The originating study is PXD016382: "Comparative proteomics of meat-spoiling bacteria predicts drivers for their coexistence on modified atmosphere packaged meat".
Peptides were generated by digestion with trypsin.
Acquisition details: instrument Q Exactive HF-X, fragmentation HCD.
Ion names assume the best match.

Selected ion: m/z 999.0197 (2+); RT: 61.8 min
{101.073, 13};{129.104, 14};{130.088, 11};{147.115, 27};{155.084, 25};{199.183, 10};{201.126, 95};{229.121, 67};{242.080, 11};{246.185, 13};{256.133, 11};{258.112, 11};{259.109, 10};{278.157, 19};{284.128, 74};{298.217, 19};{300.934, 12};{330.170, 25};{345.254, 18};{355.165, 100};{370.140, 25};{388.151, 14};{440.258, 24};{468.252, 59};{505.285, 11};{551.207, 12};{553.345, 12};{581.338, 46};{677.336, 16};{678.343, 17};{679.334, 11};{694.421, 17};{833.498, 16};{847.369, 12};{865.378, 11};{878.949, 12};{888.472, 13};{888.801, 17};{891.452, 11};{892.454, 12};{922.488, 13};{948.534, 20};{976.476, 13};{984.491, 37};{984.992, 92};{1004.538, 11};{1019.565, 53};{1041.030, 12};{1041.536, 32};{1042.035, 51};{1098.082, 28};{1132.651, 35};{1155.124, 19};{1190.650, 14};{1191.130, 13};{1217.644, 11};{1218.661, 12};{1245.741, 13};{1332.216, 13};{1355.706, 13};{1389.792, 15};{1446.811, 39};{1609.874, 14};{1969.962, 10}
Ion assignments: imm(Q) = 101.073, y1-H2O = 129.104, y1-NH3 = 130.088, y1 = 147.115, b3-H2O = 242.080, y2 = 246.185, internal-LIA = 298.217, y3 = 345.254, b4-H2O = 370.140, b4 = 388.151, y7 = 833.498, b9-H2O = 847.369, b9 = 865.378, y8 = 948.534, y9 = 1019.565, y10 = 1132.651, y11 = 1245.741, y13 = 1389.792, y14 = 1446.811, y15 = 1609.874
Plausible peptides:
1) DGSQYGGSLIADFNNIVVK [99%]
Mods: none
Elemental formula: C88H137N23O30
Monoisotopic mass: 1995.9902 Da
Precursor mass error: +17.4 ppm
Bond coverage: 11 of 18
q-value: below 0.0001
Residues whose order the peaks leave open: D1-Q4, G7-S8, F13-I16